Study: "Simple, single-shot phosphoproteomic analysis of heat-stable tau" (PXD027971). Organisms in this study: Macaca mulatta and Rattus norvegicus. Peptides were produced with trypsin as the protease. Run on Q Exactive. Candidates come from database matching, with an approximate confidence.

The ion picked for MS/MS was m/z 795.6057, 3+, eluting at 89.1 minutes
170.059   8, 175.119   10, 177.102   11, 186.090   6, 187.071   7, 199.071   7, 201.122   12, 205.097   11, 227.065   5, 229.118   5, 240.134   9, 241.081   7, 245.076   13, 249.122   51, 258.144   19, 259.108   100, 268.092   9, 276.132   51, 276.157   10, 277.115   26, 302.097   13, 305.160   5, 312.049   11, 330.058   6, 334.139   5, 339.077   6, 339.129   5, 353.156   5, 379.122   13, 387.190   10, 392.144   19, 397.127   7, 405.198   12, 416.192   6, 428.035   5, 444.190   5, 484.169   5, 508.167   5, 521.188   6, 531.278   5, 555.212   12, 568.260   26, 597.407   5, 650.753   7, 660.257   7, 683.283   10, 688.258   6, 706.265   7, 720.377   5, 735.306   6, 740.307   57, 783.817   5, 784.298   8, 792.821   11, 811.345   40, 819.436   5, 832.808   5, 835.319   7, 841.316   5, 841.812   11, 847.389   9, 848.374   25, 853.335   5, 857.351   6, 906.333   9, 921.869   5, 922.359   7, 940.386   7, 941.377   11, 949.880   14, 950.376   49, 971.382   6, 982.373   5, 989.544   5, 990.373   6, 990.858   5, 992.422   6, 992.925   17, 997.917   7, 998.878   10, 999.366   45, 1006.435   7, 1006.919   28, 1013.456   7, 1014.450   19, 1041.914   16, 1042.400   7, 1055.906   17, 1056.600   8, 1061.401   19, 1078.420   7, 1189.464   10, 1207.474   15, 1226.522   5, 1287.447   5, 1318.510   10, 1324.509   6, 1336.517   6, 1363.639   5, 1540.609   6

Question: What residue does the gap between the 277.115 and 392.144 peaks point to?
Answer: The gap comes to 115.029. The residue that fits is aspartate (D), residue mass 115.027.

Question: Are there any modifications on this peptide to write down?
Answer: Reportable modification: yes; phosphorylation on S11 and phosphorylation on S12.

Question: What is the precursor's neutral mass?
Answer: Computed: 2383.795 Da. Method: (m/z − 1.00728) × 3.

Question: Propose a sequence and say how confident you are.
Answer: FEDEGAGFEES(+79.97)S(+79.97)EAGDYEEK
Certainty: almost certain
Other candidates: none close

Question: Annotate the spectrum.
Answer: 276.157 is y2, 405.198 is y3, 568.260 is y4, 683.283 is y5, 740.307 is y6, 811.345 is y7, 940.386 is y8, 277.115 is b2, 392.144 is b3, 521.188 is b4, 706.265 is b7, 853.335 is b8, 982.373 is b9, 258.144 is y2-H2O, 387.190 is y3-H2O, 259.108 is b2-H2O, 688.258 is b7-H2O, 835.319 is b8-H2O, 249.122 is a2, 276.132 is int AGF, 302.097 is int DEG, 334.139 is int GFE

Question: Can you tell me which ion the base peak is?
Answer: Assignment for m/z 259.108: b2-H2O, i.e. the first 2 residues (FE), charge 1+ after loss of water.

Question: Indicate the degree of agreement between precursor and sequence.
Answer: Compared with the calculated m/z (795.6050), the error amounts to +0.9 ppm.

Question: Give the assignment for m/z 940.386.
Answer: The signal at m/z 940.386 is annotated y8: the last 8 residues (EAGDYEEK), charge 1+.

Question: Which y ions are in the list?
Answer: y2, y3, y4, y5, y6, y7 and y8.